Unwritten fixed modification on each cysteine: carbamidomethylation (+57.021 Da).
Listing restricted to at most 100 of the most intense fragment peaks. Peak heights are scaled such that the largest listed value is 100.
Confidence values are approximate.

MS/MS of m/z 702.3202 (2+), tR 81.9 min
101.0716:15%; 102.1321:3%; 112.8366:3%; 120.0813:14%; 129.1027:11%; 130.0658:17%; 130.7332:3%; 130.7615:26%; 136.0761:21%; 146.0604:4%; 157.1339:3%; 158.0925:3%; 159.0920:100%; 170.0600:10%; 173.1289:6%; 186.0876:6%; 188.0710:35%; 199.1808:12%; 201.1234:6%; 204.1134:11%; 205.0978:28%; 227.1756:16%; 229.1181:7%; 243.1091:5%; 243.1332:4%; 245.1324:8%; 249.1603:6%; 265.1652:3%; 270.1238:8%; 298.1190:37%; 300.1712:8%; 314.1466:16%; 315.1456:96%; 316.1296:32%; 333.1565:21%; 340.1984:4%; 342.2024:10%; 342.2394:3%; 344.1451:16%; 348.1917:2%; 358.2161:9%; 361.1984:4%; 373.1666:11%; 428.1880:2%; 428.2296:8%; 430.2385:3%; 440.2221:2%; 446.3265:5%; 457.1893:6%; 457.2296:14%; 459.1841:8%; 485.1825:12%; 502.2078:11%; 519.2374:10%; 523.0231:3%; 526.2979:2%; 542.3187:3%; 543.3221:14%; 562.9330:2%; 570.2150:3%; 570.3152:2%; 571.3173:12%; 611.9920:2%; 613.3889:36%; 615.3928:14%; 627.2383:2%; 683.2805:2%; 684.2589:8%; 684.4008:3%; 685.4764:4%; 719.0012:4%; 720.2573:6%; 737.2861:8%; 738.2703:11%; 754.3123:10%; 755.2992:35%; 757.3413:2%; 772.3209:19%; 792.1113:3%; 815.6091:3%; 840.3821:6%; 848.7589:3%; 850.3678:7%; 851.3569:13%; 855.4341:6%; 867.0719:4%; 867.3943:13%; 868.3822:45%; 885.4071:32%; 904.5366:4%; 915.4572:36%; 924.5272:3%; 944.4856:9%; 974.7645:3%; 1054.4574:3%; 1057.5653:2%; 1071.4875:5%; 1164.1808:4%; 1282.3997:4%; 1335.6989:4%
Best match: NAQNTDGAIWQW - very high
Formula: C62H86N18O20
Share of listed intensity explained: 46%
Backbone bonds with an ion: 7 of 11
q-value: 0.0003
Precursor neutral mass: 1402.626 Da
Order not fixed by the main ion series: N1-A2, T5-A8
What each peak is: 101.0716 is Q immonium, 158.0925 is a2, 159.0920 is W immonium, 186.0876 is b2, 205.0978 is y1, 314.1466 is b3, 315.1456 is y2-H2O, 316.1296 is y2-NH3, 333.1565 is y2, 428.1880 is b4, 428.2296 is IWQ internal, 459.1841 is QNTD internal, 502.2078 is y3-NH3, 519.2374 is y3, 627.2383 is b6-NH3, 683.2805 is b7-H2O, 684.2589 is b7-NH3, 754.3123 is b8-H2O, 755.2992 is b8-NH3, 772.3209 is b8, 867.3943 is b9-H2O, 868.3822 is b9-NH3, 885.4071 is b9, 1054.4574 is b10-NH3, 1071.4875 is b10

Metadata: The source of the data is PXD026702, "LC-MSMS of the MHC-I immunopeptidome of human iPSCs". The sample was prepared from Homo sapiens. Sample preparation did not include digestion with a protease. Recorded on Q Exactive HF.